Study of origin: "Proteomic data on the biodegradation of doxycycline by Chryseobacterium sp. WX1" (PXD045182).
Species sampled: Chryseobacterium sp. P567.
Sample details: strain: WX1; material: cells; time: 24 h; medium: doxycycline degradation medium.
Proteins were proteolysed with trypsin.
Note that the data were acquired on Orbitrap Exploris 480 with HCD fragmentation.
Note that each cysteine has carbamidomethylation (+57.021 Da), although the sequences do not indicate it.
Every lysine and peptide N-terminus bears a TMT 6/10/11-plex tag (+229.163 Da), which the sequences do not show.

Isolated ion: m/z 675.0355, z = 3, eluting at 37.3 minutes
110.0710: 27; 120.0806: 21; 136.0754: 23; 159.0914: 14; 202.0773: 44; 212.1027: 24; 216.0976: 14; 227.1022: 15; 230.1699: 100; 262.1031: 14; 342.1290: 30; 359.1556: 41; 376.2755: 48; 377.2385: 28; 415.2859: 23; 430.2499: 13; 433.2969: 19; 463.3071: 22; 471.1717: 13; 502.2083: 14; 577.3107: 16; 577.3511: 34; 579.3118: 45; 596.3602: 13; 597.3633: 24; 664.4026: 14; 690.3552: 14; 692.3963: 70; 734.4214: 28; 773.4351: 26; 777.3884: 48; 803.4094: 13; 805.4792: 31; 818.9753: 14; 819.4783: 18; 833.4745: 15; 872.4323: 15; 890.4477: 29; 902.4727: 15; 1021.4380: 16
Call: FW[Oxidation]LITSQEGKPNE [0.90]
Mods: oxidation on W2
Matched intensity: 43%
Bonds covered: 8 of 12
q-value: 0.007
Peak assignments:
110.0710: 27 (?); 120.0806: 21 (imm F); 136.0754: 23 (?); 159.0914: 14 (imm W); 202.0773: 44 (?); 212.1027: 24 (?); 216.0976: 14 (?); 227.1022: 15 (?); 230.1699: 100 (tag ion); 262.1031: 14 (y2); 342.1290: 30 (y3-NH3); 359.1556: 41 (y3); 376.2755: 48 (?); 377.2385: 28 (b1); 415.2859: 23 (?); 430.2499: 13 (?); 433.2969: 19 (?); 463.3071: 22 (?); 471.1717: 13 (?); 502.2083: 14 (?); 577.3107: 16 (?); 577.3511: 34 (?); 579.3118: 45 (b2); 596.3602: 13 (?); 597.3633: 24 (?); 664.4026: 14 (a3); 690.3552: 14 (?); 692.3963: 70 (b3); 734.4214: 28 (?); 773.4351: 26 (y5); 777.3884: 48 (?); 803.4094: 13 (?); 805.4792: 31 (b4); 818.9753: 14 (?); 819.4783: 18 (?); 833.4745: 15 (?); 872.4323: 15 (?); 890.4477: 29 (?); 902.4727: 15 (y6); 1021.4380: 16 (?)